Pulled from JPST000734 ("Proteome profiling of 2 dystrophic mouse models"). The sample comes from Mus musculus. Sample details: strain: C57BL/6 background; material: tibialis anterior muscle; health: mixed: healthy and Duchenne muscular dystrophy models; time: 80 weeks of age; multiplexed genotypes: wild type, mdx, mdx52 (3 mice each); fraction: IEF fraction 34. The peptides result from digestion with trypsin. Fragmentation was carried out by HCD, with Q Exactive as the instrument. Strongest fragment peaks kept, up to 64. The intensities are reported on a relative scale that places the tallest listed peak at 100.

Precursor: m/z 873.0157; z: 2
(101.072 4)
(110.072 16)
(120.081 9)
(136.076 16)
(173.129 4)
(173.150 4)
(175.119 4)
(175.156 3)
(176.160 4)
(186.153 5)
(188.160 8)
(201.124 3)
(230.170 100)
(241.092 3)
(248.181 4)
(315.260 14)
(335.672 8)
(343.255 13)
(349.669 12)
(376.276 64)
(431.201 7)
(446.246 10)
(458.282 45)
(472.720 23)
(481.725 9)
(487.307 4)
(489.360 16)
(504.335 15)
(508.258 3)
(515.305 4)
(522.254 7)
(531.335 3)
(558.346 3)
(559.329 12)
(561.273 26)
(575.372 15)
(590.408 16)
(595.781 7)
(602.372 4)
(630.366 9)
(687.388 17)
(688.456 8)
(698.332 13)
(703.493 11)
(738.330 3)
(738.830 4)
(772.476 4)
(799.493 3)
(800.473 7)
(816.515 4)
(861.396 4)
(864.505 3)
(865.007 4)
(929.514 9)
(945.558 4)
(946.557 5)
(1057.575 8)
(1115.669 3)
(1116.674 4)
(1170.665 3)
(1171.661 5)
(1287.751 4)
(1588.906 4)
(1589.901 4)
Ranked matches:
1) (tmt)-LDTAGLEQLAQK(tmt) - 99%
PTMs: a TMT 6/10/11-plex tag on the N-terminus and a TMT 6/10/11-plex tag on K12 | Molecular formula: C71[13C]8H135N17[15N]2O24 | Monoisotopic mass: 1744.0136 Da | Explained intensity: 57% | Species: Mus musculus | Neutral mass: 1744.017 Da | Order not fixed by the main ion series: none
Identified fragments:
m/z 101.072: immonium Q
m/z 230.170: whole tag
m/z 315.260: a1
m/z 343.255: b1
m/z 376.276: y1
m/z 458.282: b2
m/z 487.307: y2-NH3
m/z 504.335: y2
m/z 531.335: a3
m/z 559.329: b3
m/z 575.372: y3
m/z 602.372: a4
m/z 630.366: b4
m/z 687.388: b5
m/z 688.456: y4
m/z 772.476: a6
m/z 799.493: y5-NH3
m/z 800.473: b6
m/z 816.515: y5
m/z 864.505: precursor-NH3++
m/z 865.007: precursor-NH3++ M+1
m/z 929.514: b7
m/z 945.558: y6
m/z 1057.575: b8
m/z 1115.669: y8
m/z 1116.674: y8 M+1
m/z 1170.665: b9
m/z 1287.751: y10